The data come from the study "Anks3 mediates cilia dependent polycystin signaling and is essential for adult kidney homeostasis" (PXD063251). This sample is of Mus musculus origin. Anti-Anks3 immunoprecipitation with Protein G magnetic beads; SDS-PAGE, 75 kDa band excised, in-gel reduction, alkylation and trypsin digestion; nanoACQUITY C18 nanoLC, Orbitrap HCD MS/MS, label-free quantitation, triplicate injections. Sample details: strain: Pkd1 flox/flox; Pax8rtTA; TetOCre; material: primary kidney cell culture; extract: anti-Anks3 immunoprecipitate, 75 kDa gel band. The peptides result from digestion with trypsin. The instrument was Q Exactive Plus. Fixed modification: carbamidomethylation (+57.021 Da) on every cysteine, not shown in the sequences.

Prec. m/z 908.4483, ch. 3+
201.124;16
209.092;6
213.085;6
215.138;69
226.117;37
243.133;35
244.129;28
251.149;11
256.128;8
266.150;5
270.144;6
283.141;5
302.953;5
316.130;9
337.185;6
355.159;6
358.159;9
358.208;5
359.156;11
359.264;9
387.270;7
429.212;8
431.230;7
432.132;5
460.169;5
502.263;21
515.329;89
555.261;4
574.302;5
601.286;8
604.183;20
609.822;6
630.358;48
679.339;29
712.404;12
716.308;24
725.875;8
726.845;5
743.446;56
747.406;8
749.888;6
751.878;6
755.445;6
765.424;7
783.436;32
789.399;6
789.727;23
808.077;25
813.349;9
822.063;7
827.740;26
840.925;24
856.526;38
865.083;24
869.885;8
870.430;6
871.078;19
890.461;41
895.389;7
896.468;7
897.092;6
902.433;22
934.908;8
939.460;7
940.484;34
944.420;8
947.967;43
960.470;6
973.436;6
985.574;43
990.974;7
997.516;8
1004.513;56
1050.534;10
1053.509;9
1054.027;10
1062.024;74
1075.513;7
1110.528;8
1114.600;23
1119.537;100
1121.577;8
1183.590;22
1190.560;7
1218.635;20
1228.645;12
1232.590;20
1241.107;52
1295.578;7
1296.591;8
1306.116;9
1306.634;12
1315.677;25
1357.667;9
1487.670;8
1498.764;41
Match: LEDKDDLDVTELSNEELLDQLVR with a sodium ion in place of a proton (+21.982 Da); the site is not settled
Conf.: high
Species: Mus musculus; Measured neutral mass: 2722.323 Da
Annotated peaks:
mz,ion
201.12,int(VT)
215.14,a(2)
243.13,b(2)
244.13,int(DK)
358.16,b(3)
359.16,int(DKD)
387.27,y(3)
460.17,int(SNEE)
515.33,y(4)
601.29,b(5)
630.36,y(5)
716.31,b(6)
743.45,y(6)
789.40,y(20)³⁺
827.74,y(21)³⁺
840.93,y(14)²⁺
856.53,y(7)
869.89,b(15)²⁺
890.46,y(15)²⁺
902.43,prec-H2O³⁺
939.46,y(16)-NH3²⁺
944.42,b(8)
947.97,y(16)²⁺
985.57,y(8)
1004.51,y(17)²⁺
1053.51,y(18)-NH3²⁺
1062.02,y(18)²⁺
1110.53,y(19)-H2O²⁺
1114.60,y(9)
1119.54,y(19)²⁺
1183.59,y(20)²⁺
1228.65,y(10)
1232.59,y(21)-NH3²⁺
1241.11,y(21)²⁺
1295.58,b(11)
1296.59,b(11) isotope
1315.68,y(11)